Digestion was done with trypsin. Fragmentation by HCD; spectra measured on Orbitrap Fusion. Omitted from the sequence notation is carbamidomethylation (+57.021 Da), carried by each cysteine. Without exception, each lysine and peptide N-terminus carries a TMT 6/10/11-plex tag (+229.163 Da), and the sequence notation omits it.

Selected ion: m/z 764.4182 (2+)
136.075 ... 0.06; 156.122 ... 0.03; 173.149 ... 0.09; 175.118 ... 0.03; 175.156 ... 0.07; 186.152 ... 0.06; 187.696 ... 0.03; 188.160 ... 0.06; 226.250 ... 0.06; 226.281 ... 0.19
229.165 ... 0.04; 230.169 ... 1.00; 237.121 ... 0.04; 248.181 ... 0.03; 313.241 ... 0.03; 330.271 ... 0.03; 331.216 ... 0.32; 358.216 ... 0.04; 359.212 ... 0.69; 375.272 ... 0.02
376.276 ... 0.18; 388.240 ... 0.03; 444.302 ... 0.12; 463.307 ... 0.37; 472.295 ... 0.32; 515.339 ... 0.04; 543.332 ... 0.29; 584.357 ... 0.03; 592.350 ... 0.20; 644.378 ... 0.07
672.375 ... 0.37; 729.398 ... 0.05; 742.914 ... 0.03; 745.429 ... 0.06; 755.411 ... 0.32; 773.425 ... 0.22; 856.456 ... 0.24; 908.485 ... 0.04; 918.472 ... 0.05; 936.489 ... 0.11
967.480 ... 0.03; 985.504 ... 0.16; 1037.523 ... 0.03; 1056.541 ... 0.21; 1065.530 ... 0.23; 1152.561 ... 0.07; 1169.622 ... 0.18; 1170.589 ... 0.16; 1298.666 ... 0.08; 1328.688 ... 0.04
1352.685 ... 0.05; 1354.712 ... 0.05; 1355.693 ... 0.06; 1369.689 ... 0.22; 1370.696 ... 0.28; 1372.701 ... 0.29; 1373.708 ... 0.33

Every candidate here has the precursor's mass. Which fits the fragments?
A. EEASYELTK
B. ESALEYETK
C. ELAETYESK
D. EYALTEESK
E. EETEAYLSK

Final answer: C, ELAETYESK. A count of matched b and y ions gives 4 for A, 4 for B, 16 for C, 8 for D and 6 for E.

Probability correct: 99%
Identified fragments:
whole tag 230.169
b1 359.212
y2 463.307
b4 672.375
b2 472.295
a1 331.216
y4 755.411
b3 543.332
y5 856.456
b7 1065.530
b5 773.425
y7 1056.541
y3 592.350
y1 376.276
y8 1169.622
y6 985.504
a2 444.302
b6 936.489
a4 644.378
b8 1152.561
Imm-Y 136.075
a5 745.429
b6-H2O 918.472
a3 515.339